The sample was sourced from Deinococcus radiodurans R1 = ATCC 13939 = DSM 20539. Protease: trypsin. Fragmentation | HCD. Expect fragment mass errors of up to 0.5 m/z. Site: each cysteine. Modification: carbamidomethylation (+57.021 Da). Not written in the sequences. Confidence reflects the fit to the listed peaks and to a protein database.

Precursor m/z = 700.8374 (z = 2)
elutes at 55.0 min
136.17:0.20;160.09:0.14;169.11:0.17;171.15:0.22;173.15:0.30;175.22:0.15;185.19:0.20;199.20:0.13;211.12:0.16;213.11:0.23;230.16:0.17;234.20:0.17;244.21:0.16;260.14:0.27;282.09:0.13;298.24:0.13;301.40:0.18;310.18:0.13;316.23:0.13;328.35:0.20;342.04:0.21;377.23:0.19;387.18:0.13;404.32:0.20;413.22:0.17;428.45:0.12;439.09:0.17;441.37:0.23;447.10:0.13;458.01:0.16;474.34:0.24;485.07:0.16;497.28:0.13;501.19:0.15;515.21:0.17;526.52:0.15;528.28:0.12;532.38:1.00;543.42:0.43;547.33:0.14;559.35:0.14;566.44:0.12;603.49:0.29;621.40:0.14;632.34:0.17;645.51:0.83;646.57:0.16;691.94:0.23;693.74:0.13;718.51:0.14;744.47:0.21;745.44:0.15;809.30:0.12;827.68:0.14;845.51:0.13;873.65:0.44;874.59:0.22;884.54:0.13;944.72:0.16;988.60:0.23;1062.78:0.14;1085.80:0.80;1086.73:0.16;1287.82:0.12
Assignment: LSDPDEVLGANDR - confident, 99%
Precursor mass error: +1.6 ppm | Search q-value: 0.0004 | Source protein: Bifunctional protein GlmU (glmU, Q9RW61) | Protein positions: 222-234 | Taxon: Deinococcus radiodurans | Residues whose order the peaks leave open: S2-D3, G9-A10, N11-D12
Peak labels: a(2) = 173.15; y(1) = 175.22; b(3)-H2O = 298.24; b(3) = 316.23; y(3) = 404.32; b(4) = 413.22; b(5) = 528.28; y(5) = 532.38; y(10)^2 = 543.42; y(6) = 645.51; y(6) isotope = 646.57; precursor-H2O^2 = 691.94; y(7) = 744.47; y(8) = 873.65; y(8) isotope = 874.59; y(9) = 988.60; y(10) = 1085.80; y(10) isotope = 1086.73; y(12) = 1287.82